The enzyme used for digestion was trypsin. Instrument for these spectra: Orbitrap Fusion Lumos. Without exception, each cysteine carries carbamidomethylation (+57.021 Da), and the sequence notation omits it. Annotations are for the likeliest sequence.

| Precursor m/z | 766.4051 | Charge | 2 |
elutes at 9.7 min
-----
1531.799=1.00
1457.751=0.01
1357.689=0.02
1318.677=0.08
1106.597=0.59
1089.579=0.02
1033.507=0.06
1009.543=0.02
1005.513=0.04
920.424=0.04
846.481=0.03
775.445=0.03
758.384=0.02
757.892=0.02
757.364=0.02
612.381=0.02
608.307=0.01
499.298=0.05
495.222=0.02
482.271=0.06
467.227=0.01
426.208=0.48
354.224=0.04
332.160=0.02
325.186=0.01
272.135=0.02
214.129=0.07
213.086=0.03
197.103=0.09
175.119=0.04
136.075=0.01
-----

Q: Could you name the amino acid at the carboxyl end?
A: R, that is, arginine.

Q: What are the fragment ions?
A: 175.119 [y1+ +R]; 499.298 [y4+ +PLN]; 612.381 [y5+ +I]; 775.445 [y6+ +Y]; 846.481 [y7+ +A]; 1009.543 [y8+ +Y]; 1106.597 [y9+ +P]; 1318.677 [y11+ +PD]; 214.129 [b2+ +GR]; 426.208 [b4+ +PD]; 757.364 [b7+ +PYA]; 920.424 [b8+ +Y]; 1033.507 [b9+ +I]; 1357.689 [b12+ +PLN]; 272.135 [y2-NH3+]; 482.271 [y4-NH3+]; 1089.579 [y9-NH3+]; 1457.751 [y12-NH3+]; 197.103 [b2-NH3+]; 1005.513 [a9+]; 757.892 [parent-NH3++]; 1531.799 [parent+]; 213.086 [internal PD]; 325.186 [internal PLN]; 332.160 [internal PYA]; 495.222 [internal PYAY]; 608.307 [internal PYAYI]; 136.075 [imm Y]

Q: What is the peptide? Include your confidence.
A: GRPDPYAYIPLNR
Confidence: very strong, 99%
Not ruled out: nothing close

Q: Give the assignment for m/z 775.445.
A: The ion y6+ gives the peak at m/z 775.445; it corresponds to the last 6 residues (YIPLNR), charge 1+.

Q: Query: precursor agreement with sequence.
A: Expected m/z 766.4044; deviation +0.9 ppm.

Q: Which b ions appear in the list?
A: b2, b4, b7, b8, b9 and b12.